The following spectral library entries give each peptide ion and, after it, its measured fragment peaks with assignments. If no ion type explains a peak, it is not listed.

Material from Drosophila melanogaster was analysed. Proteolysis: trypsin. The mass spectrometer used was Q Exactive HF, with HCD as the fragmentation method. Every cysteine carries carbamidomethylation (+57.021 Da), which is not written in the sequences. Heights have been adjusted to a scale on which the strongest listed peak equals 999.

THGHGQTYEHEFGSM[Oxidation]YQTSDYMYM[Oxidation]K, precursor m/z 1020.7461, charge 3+
230.150	142	y(2)-CH4SO
239.114	999	b(2)
278.124	75	b(3)-H2O
294.149	448	y(2)
296.135	323	b(3)
393.214	127	y(3)-CH4SO
433.195	136	b(4)
457.209	349	y(3)
574.746	367	b(10)^2
588.254	128	y(4)
630.265	111	b(11)-H2O^2
639.270	419	b(11)^2
687.320	148	y(5)-CH4SO
712.804	144	b(12)^2
713.300	150	b(12)^2+i
751.316	331	y(5)
784.826	69	b(14)^2
953.382	123	y(7)
990.425	361	y(8)-CH4SO
994.403	119	b(9)-NH3
999.414	132	precursor-CH4SO^3
1011.425	508	b(9)
1054.416	232	y(8)
1148.495	147	b(10)
1155.474	299	b(20)^2
1277.519	134	b(11)
1345.556	139	y(10)
1411.578	104	y(23)^2
ID confidence: confident

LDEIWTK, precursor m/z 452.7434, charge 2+
84.082	42	K-NH3 immonium
86.097	999	L/I immonium
102.056	11	E immonium
129.103	90	y(1)-H2O
130.087	35	y(1)-NH3
147.113	82	y(1)
159.092	58	W immonium
201.123	73	a(2)
229.118	57	b(2)
230.151	13	y(2)-H2O
245.077	21	internal-DE
248.161	66	y(2)
358.162	67	b(3)
434.241	87	y(3)
547.327	15	y(4)
658.357	12	y(5)-H2O
676.367	33	y(5)
791.390	40	y(6)
ID confidence: confident

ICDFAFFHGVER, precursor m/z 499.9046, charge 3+
110.072	167	H immonium
120.081	999	F immonium
133.043	107	C(cam) immonium
175.119	200	y(1)
246.127	28	a(2)
274.122	36	b(2)
286.139	29	internal-GVE
299.157	162	y(5)^2
304.164	125	y(2)
334.139	165	internal-DFA
372.692	34	y(6)^2
403.231	23	y(3)
423.133	227	internal-CDF
446.227	98	y(7)^2
460.251	351	y(4)
481.210	24	internal-DFAF
481.744	82	y(8)^2
494.169	77	internal-CDFA
555.279	80	y(9)^2
597.311	422	y(5)
744.379	344	y(6)
891.448	344	y(7)
962.481	218	y(8)
1109.557	75	y(9)
ID confidence: confident

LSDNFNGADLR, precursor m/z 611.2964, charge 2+
86.097	999	L/I immonium
87.056	51	N immonium
112.088	35	R-NH3 immonium
120.081	426	F immonium
158.093	36	y(1)-NH3
173.129	180	a(2)
175.119	381	y(1)
183.113	128	b(2)-H2O
201.124	221	b(2)
243.108	45	internal-NGA
288.203	677	y(2)
298.139	43	b(3)-H2O
474.267	32	y(4)
531.287	207	y(5)
628.302	52	y(6)-NH3
645.329	392	y(6)
792.405	162	y(7)
906.442	118	y(8)
1021.470	132	y(9)
1108.506	113	y(10)
ID confidence: confident